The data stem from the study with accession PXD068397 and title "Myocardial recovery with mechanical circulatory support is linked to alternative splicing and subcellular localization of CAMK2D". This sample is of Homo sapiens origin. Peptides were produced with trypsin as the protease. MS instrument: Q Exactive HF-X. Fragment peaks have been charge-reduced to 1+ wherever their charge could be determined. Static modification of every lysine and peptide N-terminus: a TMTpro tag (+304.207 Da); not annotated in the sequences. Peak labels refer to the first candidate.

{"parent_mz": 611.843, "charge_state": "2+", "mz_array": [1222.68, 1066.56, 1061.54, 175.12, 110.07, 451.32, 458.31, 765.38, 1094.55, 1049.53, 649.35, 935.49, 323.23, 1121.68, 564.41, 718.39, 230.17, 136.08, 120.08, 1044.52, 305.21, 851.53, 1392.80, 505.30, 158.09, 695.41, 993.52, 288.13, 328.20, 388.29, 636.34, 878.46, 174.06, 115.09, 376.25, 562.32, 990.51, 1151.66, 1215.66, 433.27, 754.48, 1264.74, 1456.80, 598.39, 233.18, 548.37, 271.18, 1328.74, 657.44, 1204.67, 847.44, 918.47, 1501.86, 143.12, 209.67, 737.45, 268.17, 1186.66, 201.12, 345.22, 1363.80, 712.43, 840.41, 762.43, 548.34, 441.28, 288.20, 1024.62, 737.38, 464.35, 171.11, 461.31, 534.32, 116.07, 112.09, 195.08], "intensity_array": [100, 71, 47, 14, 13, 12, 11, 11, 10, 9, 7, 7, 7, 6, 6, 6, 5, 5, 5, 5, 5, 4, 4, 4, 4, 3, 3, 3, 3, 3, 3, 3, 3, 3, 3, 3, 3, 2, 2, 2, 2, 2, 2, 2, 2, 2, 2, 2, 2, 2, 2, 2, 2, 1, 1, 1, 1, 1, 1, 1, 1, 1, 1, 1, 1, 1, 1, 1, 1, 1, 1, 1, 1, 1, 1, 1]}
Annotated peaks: 175.12 y1 | 288.20 y2 | 345.22 y3 | 458.31 y4 | 718.39 y6 | 847.44 y7 | 376.25 b1 | 505.30 b2 | 636.34 b3 | 765.38 b4 | 878.46 b5 | 935.49 b6 | 158.09 y1-NH3 | 271.18 y2-NH3 | 328.20 y3-NH3 | 441.28 y4-NH3 | 737.38 a4 | 1222.68 precursor | 112.09 immonium R-NH3 | 305.21 cleaved tag
Interpretation: AEMELGLR
Match probability: 99%
Calculated mass: 1221.6712 Da; Matched intensity: 39%; Species: Homo sapiens; Order not shown by the fragments: none